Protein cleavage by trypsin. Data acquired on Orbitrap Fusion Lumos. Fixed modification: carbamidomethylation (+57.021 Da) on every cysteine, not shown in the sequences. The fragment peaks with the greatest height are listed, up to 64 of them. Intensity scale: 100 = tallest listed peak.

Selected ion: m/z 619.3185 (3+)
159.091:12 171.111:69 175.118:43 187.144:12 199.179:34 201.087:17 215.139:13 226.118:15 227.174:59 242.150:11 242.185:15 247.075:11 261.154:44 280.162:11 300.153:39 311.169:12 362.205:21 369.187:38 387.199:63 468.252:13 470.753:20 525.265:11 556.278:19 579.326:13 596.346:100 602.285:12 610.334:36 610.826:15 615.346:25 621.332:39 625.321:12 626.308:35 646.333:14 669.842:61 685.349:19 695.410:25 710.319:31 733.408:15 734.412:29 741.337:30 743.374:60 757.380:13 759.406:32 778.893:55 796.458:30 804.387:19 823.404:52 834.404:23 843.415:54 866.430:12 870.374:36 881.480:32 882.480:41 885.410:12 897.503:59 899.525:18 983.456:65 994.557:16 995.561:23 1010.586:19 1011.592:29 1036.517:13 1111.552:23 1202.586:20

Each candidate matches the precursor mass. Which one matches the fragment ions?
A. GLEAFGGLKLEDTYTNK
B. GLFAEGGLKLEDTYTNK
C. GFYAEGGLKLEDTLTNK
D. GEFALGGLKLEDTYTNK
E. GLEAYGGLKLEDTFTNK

Chosen: A (GLEAFGGLKLEDTYTNK).

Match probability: 0.99
What each peak is: 171.111 -> b2 | 261.154 -> y2 | 300.153 -> b3 | 362.205 -> y3 | 525.265 -> y4 | 556.278 -> y9^2 | 626.308 -> y5 | 669.842 -> y12^2 | 741.337 -> y6 | 743.374 -> y13^2 | 778.893 -> y14^2 | 834.404 -> y15-H2O^2 | 843.415 -> y15^2 | 870.374 -> y7 | 983.456 -> y8 | 1111.552 -> y9